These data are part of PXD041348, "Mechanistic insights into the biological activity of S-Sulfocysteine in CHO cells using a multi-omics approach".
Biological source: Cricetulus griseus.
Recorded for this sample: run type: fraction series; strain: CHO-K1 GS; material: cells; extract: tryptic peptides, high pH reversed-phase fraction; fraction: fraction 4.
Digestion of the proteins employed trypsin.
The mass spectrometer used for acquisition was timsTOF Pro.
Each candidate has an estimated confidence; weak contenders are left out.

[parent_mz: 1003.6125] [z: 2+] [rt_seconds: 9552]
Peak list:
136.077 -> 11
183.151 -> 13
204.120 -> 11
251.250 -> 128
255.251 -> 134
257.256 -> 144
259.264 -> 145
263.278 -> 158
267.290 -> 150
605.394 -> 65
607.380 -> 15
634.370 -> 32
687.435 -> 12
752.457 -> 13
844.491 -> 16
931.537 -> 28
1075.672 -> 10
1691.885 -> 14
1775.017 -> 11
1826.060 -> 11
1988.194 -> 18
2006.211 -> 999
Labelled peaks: y3+ = 605.394; b3+ = 634.370; y4+ = 752.457; b6+ = 931.537; y7+ = 1075.672; p+ = 2006.211
Call: [+304.2071]-ESLPLSPLLFPGK[+304.2071]
Conf.: fairly confident
Other possibilities: none
Share of listed intensity explained: 54%
Bonds covered: 4 of 12
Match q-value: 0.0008
Neutral mass: 2005.210 Da